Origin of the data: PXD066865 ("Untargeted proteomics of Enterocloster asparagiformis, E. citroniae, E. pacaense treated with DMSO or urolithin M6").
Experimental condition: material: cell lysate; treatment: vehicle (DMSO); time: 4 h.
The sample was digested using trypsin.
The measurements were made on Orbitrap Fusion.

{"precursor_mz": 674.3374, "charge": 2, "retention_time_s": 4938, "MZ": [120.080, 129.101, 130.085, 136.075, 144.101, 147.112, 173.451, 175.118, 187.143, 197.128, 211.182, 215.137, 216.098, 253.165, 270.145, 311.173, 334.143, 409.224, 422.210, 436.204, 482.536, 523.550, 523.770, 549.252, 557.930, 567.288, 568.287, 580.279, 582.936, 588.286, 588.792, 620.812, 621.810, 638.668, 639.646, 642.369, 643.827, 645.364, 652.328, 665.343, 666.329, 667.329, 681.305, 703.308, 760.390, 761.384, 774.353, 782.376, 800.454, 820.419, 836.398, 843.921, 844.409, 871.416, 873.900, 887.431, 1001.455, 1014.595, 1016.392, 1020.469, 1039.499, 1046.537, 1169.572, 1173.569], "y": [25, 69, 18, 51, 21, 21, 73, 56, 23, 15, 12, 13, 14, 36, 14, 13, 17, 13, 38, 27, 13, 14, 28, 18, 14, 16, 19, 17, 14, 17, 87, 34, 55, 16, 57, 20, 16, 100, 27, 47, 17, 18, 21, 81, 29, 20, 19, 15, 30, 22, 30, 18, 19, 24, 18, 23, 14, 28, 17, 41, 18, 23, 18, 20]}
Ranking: unassigned
Neutral mass: 1346.660 Da